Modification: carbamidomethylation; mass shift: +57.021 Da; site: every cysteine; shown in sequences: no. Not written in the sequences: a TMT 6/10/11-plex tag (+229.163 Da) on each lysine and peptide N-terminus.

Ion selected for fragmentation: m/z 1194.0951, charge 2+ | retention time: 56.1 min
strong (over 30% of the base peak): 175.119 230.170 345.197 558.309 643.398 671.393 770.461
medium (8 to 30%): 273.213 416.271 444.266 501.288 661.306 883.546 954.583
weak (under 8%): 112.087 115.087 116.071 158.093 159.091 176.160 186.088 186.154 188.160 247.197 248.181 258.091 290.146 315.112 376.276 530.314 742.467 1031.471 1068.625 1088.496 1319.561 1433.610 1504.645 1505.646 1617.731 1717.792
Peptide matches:
1) DVGGIVLANACGPCIGQWDR: 99%
Modifications: only the fixed ones; Theoretical neutral mass: 2386.1725 Da; Precursor error: +1.3 ppm; Backbone bonds with an ion: 14 of 19; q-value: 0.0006
Fragment matches:
m/z 112.087: R-NH3 immonium
m/z 158.093: y1-NH3
m/z 159.091: W immonium
m/z 175.119: y1
m/z 186.088: int AN
m/z 230.170: cleaved tag
m/z 258.091: int PC
m/z 290.146: y2
m/z 315.112: int CGP
m/z 345.197: b1
m/z 416.271: a2
m/z 444.266: b2
m/z 501.288: b3
m/z 530.314: a4
m/z 558.309: b4
m/z 643.398: a5
m/z 661.306: y5
m/z 671.393: b5
m/z 742.467: a6
m/z 770.461: b6
m/z 883.546: b7
m/z 954.583: b8
m/z 1031.471: y8
m/z 1068.625: b9
m/z 1088.496: y9
m/z 1319.561: y11
m/z 1433.610: y12
m/z 1504.645: y13
m/z 1505.646: y13 M+1
m/z 1617.731: y14

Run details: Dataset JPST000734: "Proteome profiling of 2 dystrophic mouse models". Biological source: Mus musculus. Sample details: strain: C57BL/6 background; material: tibialis anterior muscle; health: mixed: healthy and Duchenne muscular dystrophy models; time: 16 weeks of age; multiplexed genotypes: wild type, mdx, mdx52 (3 mice each); fraction: IEF fraction 24. Enzyme: trypsin. MS/MS on Q Exactive, fragmentation by HCD.